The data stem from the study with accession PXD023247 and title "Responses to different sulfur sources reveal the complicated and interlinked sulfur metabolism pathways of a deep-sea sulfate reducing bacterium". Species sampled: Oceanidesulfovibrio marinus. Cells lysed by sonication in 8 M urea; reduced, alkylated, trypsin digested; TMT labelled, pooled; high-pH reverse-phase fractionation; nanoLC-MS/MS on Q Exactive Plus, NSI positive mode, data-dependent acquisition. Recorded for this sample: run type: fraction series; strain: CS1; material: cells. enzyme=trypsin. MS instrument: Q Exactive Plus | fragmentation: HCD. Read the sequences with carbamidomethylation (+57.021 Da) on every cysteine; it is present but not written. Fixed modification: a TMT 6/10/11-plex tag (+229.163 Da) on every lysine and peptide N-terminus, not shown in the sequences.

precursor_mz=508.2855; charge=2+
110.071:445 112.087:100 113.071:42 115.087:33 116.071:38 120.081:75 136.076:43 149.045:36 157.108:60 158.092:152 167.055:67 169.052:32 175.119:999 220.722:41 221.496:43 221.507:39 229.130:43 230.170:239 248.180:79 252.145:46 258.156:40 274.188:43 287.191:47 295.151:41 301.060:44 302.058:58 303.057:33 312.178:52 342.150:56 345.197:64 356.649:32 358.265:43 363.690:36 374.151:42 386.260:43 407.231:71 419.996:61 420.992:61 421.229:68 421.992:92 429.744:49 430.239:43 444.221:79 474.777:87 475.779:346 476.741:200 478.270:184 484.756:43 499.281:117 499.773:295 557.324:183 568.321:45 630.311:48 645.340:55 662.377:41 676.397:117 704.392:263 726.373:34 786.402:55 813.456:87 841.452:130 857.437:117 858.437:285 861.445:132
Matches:
1. GVGNFHR, fairly high
Modified residues: only the fixed ones
Chemical formula: C42[13C]4H71N14[15N]O11
Theoretical neutral mass: 1014.5562 Da
Cleavages seen: 5 of 6
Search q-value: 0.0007
Specificity: one end was not made by the enzyme
Order taken from the database: G3-N4
Marked peaks: imm. H (110.071), imm. R-NH3 (112.087), imm. F (120.081), y1-H2O (157.108), y1-NH3 (158.092), y1 (175.119), intact tag (230.170), b1 (287.191), y2-NH3 (295.151), y2 (312.178), a2 (358.265), b2 (386.260), b6 2+ (421.229), p-H2O 2+ (499.281), p-NH3 2+ (499.773), b4 (557.324), y5 (630.311), a5 (676.397), b5 (704.392), a6 (813.456), b6 (841.452)